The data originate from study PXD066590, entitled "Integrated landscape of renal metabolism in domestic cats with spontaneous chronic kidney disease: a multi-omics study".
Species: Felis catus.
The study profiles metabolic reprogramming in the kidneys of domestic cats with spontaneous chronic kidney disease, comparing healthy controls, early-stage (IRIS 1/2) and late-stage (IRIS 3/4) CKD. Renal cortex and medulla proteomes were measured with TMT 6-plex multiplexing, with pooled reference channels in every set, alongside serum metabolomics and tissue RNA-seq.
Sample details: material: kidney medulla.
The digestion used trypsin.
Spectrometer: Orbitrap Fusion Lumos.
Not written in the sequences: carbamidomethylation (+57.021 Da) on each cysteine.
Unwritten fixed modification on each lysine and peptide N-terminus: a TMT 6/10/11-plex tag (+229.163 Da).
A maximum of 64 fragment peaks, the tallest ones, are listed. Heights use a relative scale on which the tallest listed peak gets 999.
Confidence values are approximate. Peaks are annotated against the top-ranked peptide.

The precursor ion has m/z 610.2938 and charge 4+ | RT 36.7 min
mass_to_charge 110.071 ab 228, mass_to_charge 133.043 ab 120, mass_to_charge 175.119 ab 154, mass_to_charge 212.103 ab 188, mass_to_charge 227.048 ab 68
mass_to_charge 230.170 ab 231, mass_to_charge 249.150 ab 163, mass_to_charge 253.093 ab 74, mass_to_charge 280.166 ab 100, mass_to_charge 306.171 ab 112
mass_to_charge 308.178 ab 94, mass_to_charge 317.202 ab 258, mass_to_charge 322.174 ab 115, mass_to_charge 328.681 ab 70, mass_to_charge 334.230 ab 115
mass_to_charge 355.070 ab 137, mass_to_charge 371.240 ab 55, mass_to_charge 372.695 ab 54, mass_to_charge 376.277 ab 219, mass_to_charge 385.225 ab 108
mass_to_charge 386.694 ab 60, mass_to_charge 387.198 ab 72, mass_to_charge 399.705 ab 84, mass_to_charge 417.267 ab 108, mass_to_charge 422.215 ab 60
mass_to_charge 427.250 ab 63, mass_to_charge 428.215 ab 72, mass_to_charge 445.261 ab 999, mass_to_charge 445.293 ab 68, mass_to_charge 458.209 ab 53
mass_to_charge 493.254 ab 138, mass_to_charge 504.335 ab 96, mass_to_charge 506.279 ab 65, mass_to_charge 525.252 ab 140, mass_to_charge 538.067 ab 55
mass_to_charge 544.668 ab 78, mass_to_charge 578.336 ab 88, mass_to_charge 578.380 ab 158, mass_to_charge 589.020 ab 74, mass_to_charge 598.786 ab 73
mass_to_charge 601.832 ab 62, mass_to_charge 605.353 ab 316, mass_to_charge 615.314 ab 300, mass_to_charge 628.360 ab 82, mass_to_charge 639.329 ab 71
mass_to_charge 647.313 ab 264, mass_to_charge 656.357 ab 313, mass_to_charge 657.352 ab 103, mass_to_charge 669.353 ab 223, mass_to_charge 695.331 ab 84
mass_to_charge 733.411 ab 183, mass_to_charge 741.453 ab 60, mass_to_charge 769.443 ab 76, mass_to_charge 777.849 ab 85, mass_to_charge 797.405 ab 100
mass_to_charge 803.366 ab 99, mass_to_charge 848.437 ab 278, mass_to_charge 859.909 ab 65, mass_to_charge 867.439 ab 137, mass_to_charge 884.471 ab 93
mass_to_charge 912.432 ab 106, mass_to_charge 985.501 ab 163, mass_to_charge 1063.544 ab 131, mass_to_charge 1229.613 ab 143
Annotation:
110.07	imm. H
133.04	imm. C(cam)
175.12	y1
212.10	int. PN
230.17	tag ion
253.09	int. HD
317.20	b1
371.24	y3-CH4SO
417.27	a2
427.25	b2-H2O
445.26	b2
493.25	y8-CH4SO 2+
525.25	y8 2+
598.79	y9 2+
605.35	y5-CH4SO
615.31	y10-CH4SO 2+
628.36	a4
639.33	b4-NH3
647.31	y10 2+
656.36	b4
669.35	y5
733.41	y6-CH4SO
769.44	b5
777.85	y12 2+
797.41	y6
848.44	y7-CH4SO
867.44	b6-NH3
884.47	b6
912.43	y7
985.50	y8-CH4SO
1229.61	y10-CH4SO
Putative peptide: SQPNLDTCPFHDQPHLM[Oxidation]R
P(correct): 99%
Not ruled out: none in contention
Modifications: oxidation on M17
Monoisotopic mass: 2437.1470 Da
Error: -0.4 ppm
Explained intensity: 65%
Bond coverage: 12 of 17
Protein's organism: Felis catus
Neutral mass: 2437.146 Da